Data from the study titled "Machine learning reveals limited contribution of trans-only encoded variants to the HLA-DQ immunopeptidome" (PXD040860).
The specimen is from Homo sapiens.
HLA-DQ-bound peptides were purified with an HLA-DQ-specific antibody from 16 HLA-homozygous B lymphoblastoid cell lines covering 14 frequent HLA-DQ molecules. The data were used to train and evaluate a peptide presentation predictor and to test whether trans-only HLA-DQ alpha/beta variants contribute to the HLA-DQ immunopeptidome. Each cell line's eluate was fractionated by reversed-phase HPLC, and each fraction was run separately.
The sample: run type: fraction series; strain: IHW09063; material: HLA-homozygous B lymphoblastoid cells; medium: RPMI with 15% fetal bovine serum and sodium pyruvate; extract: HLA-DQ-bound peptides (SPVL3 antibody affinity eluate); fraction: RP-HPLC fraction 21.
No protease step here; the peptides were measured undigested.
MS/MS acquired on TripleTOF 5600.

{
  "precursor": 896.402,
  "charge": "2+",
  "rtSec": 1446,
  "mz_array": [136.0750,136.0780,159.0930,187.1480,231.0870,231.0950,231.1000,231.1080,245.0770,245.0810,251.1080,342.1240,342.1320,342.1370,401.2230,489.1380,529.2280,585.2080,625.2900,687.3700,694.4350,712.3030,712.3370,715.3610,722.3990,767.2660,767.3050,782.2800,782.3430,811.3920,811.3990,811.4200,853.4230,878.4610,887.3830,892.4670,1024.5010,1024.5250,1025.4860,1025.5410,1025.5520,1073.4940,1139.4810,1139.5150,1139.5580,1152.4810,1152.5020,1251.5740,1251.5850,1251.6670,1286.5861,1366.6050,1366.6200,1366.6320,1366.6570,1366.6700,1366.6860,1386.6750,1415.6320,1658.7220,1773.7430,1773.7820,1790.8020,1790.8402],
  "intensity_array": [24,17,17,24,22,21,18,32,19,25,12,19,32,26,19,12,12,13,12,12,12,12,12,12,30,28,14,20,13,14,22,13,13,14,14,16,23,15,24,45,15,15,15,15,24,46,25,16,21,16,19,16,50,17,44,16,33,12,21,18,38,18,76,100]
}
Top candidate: TIWLAHSTDPEDYED
Confidence: good
Alternatives: -
Modifications: none | Share of listed intensity explained: 19% | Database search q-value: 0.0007 | Protein: Sortilin (SORT1, Q99523) | Location: 618-632 | Species: Homo sapiens | Neutral mass: 1790.789 Da | Order not shown by the fragments: T1-W3, L4-H6, S7-D9, P10-E11, Y13-E14
Interpreted peaks: b6 722.3990, y6 767.2660, b9 1025.4860, a2 187.1480, immonium Y 136.0750, b11 1251.5850, b3 401.2230, y2-H2O 245.0770, b14 1658.7220, immonium W 159.0930, b12 1366.6320, b8-H2O 892.4670, prec-H2O++ 887.3830